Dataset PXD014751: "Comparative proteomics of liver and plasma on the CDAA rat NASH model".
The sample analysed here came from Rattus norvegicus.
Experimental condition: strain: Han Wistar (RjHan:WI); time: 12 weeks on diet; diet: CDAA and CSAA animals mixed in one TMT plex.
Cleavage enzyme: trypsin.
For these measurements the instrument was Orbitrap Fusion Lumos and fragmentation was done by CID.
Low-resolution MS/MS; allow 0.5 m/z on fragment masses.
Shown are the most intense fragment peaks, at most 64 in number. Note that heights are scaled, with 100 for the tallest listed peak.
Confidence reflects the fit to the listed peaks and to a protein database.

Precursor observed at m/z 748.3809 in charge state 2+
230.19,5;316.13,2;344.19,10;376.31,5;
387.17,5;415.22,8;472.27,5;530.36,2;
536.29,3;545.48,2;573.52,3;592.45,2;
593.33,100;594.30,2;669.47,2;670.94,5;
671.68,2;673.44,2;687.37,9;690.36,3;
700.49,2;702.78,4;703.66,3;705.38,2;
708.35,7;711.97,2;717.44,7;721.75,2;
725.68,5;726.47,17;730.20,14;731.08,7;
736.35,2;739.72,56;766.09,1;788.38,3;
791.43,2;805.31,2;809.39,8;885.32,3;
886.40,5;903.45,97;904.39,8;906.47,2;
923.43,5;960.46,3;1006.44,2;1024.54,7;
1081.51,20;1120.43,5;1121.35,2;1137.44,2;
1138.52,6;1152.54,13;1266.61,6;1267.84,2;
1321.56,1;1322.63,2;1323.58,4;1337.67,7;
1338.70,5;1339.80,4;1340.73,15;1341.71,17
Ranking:
- [+229.1629]-NAGTNTDGC[+57.0215]K[+229.1629] | 0.99
Mods: a TMT 6/10/11-plex tag on the N-terminus, carbamidomethylation on C9 and a TMT 6/10/11-plex tag on K10
Molecular formula: C54[13C]8H104N16[15N]2O22S
Precursor mass error: -2.0 ppm
Intensity explained: 70%
Cleavages seen: 9 of 9
Source protein: Fatty acid synthase (Fasn, P12785)
Location: 248-257
Taxon: Rattus norvegicus
Measured neutral mass: 1494.747 Da
Termini: one end was not made by the enzyme
Labelled peaks: 316.13 a1, 344.19 b1, 376.31 y1, 387.17 a2, 415.22 b2, 472.27 b3, 536.29 y2, 593.33 y3, 594.30 y3 iso1, 687.37 b5, 690.36 y4-H2O, 708.35 y4, 739.72 prec-H2O++, 788.38 b6, 791.43 y5-H2O, 809.39 y5, 886.40 b7-NH3, 903.45 b7, 904.39 b7 iso1, 923.43 y6, 960.46 b8, 1006.44 y7-H2O, 1024.54 y7, 1081.51 y8, 1120.43 b9, 1121.35 b9 iso1, 1152.54 y9